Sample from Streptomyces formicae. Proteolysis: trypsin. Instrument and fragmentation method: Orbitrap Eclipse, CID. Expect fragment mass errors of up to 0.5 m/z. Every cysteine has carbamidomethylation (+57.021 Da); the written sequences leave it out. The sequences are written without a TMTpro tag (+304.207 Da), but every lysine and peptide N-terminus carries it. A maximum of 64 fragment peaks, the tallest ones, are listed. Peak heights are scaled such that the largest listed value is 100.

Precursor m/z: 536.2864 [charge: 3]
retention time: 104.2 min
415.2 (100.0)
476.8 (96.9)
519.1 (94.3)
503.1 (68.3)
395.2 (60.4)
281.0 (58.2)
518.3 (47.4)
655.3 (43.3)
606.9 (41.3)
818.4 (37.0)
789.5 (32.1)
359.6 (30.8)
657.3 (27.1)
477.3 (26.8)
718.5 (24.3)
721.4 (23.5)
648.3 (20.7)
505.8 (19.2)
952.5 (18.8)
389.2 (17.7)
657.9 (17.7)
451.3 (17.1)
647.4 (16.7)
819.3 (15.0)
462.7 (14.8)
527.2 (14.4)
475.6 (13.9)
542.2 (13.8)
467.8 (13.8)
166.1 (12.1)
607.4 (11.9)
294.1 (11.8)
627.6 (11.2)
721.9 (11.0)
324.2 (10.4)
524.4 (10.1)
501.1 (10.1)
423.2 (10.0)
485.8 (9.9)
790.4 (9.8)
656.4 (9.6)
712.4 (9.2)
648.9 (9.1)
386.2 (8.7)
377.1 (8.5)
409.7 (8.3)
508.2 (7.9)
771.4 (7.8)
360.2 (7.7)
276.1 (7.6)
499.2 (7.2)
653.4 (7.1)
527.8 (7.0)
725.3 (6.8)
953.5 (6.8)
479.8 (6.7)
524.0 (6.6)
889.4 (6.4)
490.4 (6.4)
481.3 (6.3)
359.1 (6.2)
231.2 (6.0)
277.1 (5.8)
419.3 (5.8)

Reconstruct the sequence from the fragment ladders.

Precursor (3+) at m/z 536.2864: neutral mass 1605.837 Da.

y ladder, read from the C-terminal end, beginning with water plus a proton (19.018):
y1 166.1: +147.1 = F
y2 294.1: +128.0 = Q
y3 395.2: +101.1 = T
y4 542.2: +147.0 = F
y5 655.3: +113.1 = L/I
y6 818.4: +163.1 = Y
y7 889.4: +71.0 = A
MH+ - last y ion: 717.4 = an open gap

b series (read from the N-terminus; start 1.007, a proton):
b1 419.3: +418.3 = N with the terminal +304.21
b3 647.4: +228.1 = a gap (could be D + L/I, or E + V, or M + P, or N + N, in either order)
b4 718.5: +71.1 = A
b5 789.5: +71.0 = A
b6 952.5: +163.0 = Y

What the steps support is N[228.1]AAYLFTQF; they leave the rest open. L stands for leucine or isoleucine, which have the same mass.

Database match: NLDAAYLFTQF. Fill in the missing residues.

LD accounts for the 228.1 gap (calc. 228.111).
The whole peptide comes to 1605.836 Da, against 1605.837 measured.

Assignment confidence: almost certain, 99%
Assigned peaks:
- b(6)++, 476.8
- y(3), 395.2
- y(5), 655.3
- b(8)++, 606.9
- y(6), 818.4
- b(5), 789.5
- b(9)++, 657.3
- b(4), 718.5
- b(10)++, 721.4
- b(6), 952.5
- b(3), 647.4
- y(6) 13C, 819.3
- y(4), 542.2
- b(6)-H2O++, 467.8
- y(1), 166.1
- y(2), 294.1
- b(7)-H2O++, 524.4
- b(5) 13C, 790.4
- y(5) 13C, 656.4
- b(10)-H2O++, 712.4
- b(5)-H2O++, 386.2
- b(5)-H2O, 771.4
- y(2)-H2O, 276.1
- b(6) 13C, 953.5
- y(7), 889.4
- b(1), 419.3